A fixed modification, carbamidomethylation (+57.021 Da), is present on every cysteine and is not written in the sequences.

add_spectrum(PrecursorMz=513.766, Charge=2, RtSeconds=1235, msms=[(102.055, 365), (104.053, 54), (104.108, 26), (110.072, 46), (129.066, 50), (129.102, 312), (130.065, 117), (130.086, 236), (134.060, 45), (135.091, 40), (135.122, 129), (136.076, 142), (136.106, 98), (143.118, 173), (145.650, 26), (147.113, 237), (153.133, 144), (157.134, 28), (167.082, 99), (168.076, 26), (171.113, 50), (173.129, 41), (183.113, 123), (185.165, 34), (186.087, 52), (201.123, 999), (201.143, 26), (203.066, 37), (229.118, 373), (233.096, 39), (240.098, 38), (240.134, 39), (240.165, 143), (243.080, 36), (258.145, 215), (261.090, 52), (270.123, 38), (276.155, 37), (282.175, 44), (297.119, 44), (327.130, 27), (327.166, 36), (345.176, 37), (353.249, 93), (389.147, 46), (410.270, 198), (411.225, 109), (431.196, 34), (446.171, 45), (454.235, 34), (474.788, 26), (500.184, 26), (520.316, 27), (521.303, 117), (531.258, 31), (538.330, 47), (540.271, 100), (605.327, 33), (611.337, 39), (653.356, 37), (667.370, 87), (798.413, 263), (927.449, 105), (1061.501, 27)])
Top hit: VEMEQGLSK(+6), probability 0.99
Matched intensity: 62% | Source protein: Hexokinase-2 (Hk2, O08528) | Precursor neutral mass: 1025.517 Da | Residues the ladder does not order: none
Annotated peaks:
mz,ion
153.13,y1
240.17,y2
353.25,y3
410.27,y4
538.33,y5
667.37,y6
798.41,y7
927.45,y8
229.12,b2
135.12,y1-H2O
136.11,y1-NH3
520.32,y5-H2O
521.30,y5-NH3
201.12,a2
143.12,int(GL-CO)
171.11,int(GL)
186.09,int(QG)
233.10,int(EM-CO)
240.13,int(GLS-H2O)
243.08,int(EM-H2O)
258.15,int(GLS)
261.09,int(EM)
389.15,int(MEQ)
446.17,int(MEQG)
102.06,E immonium
104.05,M immonium

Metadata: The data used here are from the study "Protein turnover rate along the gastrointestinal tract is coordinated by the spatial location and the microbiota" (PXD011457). The sample material stems from Mus musculus. Conditions of this sample: treatment: germ-free. Digest: trypsin. The peptide ions were fragmented by HCD.